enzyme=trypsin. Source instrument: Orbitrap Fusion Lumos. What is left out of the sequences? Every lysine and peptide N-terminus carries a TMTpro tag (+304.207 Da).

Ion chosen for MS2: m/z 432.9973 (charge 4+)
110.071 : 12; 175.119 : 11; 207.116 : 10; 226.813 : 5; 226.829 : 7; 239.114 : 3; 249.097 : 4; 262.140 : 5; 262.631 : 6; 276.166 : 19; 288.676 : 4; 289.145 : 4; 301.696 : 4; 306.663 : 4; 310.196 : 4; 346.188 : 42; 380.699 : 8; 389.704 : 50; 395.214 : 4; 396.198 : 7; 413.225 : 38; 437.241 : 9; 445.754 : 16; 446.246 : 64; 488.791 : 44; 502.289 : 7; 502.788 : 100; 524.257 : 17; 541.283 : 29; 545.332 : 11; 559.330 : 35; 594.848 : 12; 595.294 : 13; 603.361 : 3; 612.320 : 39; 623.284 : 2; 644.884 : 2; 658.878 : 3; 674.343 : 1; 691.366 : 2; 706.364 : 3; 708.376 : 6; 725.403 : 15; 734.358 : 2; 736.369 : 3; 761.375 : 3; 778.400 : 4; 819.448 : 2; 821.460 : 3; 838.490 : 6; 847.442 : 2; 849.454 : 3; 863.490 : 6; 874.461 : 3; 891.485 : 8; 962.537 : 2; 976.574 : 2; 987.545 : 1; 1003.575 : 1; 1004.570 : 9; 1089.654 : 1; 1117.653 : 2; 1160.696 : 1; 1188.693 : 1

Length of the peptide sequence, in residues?
Number of residues: 12.

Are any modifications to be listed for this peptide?
Nope.

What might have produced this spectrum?
RDDSILLAQHTR
Match probability: 99%

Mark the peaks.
{"502.788": "b6++", "446.246": "b5++", "389.704": "b4++", "346.188": "b3++", "612.320": "y5", "413.225": "y3", "559.330": "b7++", "541.283": "y4", "276.166": "y2", "524.257": "y4-NH3", "725.403": "y6", "595.294": "y5-NH3", "110.071": "imm H", "594.848": "b8++", "175.119": "y1", "207.116": "y3++", "437.241": "b5-H2O++", "1004.570": "b6", "891.485": "b5", "380.699": "b4-H2O++", "396.198": "y3-NH3", "708.376": "y6-NH3", "262.631": "y4-NH3++", "863.490": "a5", "838.490": "y7", "262.140": "y4-H2O++", "306.663": "y5++", "395.214": "y3-H2O", "778.400": "b4", "288.676": "b2++", "658.878": "b9++", "761.375": "b4-NH3", "239.114": "internal HT", "874.461": "b5-NH3", "821.460": "y7-NH3", "976.574": "a6", "1117.653": "b7", "691.366": "b3", "1089.654": "a7", "1160.696": "a8", "987.545": "b6-NH3", "1188.693": "b8", "674.343": "b3-NH3"}

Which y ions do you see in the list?
y1, y2, y3, y4, y5, y6 and y7.